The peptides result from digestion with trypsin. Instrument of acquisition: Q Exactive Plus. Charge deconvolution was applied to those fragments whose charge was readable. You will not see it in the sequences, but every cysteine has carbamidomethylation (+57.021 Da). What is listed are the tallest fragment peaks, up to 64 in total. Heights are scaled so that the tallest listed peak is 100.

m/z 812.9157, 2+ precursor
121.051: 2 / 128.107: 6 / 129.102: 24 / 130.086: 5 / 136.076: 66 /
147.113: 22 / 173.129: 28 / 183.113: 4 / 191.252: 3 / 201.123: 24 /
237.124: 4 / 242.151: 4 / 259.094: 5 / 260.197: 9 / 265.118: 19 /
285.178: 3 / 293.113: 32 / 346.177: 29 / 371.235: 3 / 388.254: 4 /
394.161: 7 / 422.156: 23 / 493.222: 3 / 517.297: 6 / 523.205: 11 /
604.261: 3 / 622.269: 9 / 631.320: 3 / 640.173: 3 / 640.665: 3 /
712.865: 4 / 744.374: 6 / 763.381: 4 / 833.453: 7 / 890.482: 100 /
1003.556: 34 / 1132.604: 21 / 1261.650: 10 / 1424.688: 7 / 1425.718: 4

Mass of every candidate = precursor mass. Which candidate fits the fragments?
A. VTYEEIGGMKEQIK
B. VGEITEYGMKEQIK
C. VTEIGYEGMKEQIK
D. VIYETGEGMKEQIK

Option A, VTYEEIGGMKEQIK. Matched b and y ions stand at 16 for A, 6 for B, 9 for C and 6 for D.

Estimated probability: 0.99
Assignments: y1-H2O = 129.102 | y1-NH3 = 130.086 | Y immonium = 136.076 | y1 = 147.113 | a2 = 173.129 | b2-H2O = 183.113 | b2 = 201.123 | int TY-CO = 237.124 | int QI = 242.151 | int EE = 259.094 | y2 = 260.197 | int TY = 265.118 | int YE = 293.113 | b3-H2O = 346.177 | y3-NH3 = 371.235 | y3 = 388.254 | int TYE = 394.161 | int YEE = 422.156 | b4 = 493.222 | y4 = 517.297 | int TYEE = 523.205 | b5-H2O = 604.261 | b5 = 622.269 | y11^2 = 631.320 | y12^2 = 712.865 | y13^2 = 763.381 | y7 = 833.453 | y8 = 890.482 | y9 = 1003.556 | y10 = 1132.604 | y11 = 1261.650 | y12 = 1424.688